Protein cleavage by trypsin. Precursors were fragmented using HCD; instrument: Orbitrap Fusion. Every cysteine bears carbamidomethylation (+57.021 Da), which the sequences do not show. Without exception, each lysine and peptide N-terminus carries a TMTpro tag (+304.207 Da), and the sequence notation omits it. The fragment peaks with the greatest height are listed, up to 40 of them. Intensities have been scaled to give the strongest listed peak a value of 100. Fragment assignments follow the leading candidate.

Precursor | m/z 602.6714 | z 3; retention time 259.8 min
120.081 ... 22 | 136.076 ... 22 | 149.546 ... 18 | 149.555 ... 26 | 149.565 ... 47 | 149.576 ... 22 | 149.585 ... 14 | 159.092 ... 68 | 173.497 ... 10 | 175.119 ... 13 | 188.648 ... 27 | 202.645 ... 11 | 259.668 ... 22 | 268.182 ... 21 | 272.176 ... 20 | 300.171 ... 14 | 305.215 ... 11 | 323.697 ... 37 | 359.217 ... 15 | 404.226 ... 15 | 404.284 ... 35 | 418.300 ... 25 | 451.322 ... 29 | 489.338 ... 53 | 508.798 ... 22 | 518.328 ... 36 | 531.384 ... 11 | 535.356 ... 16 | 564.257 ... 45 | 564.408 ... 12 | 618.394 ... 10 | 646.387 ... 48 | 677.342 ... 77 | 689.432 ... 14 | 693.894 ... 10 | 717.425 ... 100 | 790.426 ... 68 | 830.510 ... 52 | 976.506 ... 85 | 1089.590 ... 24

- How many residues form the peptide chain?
  It has 13 residues.

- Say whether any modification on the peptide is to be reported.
  No, there is none to report.

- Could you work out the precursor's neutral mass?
  1804.992 Da, i.e. (m/z − 1.00728) × 3.

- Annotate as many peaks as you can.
  b4 = 717.425 | y8 = 976.506 | y6 = 677.342 | Imm-W = 159.092 | y7 = 790.426 | b5 = 830.510 | b3 = 646.387 | y5 = 564.257 | b2 = 518.328 | b1 = 404.284 | y9 = 1089.590 | internal-IW-CO = 272.176 | y4 = 404.226 | internal-IW = 300.171 | a4 = 689.432 | y1 = 175.119 | intact tag = 305.215 | a3 = 618.394

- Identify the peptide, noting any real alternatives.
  {"VNQAIWLLCTGAR": "almost certain"}